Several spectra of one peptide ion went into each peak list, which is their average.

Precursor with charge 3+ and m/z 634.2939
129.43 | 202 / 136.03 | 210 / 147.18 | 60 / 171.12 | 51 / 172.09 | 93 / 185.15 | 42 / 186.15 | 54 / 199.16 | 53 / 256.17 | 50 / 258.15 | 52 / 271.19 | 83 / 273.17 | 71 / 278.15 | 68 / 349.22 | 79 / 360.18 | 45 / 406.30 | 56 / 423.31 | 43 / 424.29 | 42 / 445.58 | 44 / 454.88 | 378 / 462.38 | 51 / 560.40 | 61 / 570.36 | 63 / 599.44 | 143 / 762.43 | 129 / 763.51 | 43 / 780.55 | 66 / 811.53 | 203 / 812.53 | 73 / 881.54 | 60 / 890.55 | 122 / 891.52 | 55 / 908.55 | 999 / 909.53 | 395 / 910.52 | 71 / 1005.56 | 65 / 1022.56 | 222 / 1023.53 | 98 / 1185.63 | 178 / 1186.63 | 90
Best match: GAESTGNVYNPPDHLSDK [99%]
Modifications: none | Chemical formula: C80H121N23O31 | Theoretical neutral mass: 1899.8599 Da | Order taken from the database: G1-E3, S4-V8, P12-D13, S16-D17
Assigned peaks: y8 908.55 | y8 13C 909.53 | y8 2+ 454.88 | y9 1022.56 | immonium Y 136.03 | y7 811.53 | y10 1185.63 | y5 599.44 | y8-H2O 890.55 | y9 13C 1023.53 | y10 13C 1186.63 | y3 349.22 | y7 13C 812.53 | y9-NH3 1005.56 | y1 147.18 | y7 2+ 406.30 | b3 258.15 | y4 462.38

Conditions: Species: Zea mays. Fragmented using HCD. MS2 resolution: low (0.5 m/z tolerance).